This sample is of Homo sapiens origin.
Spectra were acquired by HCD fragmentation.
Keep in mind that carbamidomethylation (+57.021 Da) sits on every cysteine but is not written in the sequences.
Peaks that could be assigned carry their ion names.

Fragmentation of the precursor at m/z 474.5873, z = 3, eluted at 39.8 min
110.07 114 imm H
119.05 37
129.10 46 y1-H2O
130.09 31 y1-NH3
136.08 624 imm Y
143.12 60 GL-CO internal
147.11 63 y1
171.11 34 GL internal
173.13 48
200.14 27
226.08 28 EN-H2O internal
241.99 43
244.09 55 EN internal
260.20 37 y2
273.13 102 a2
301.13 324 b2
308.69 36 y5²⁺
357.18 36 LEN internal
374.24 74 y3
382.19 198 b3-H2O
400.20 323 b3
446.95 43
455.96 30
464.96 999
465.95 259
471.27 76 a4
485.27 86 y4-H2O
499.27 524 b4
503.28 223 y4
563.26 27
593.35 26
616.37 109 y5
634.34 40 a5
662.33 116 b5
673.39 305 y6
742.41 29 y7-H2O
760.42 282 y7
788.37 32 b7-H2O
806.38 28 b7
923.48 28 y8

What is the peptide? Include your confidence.
HYVVYSGLENIK
Probability: 99%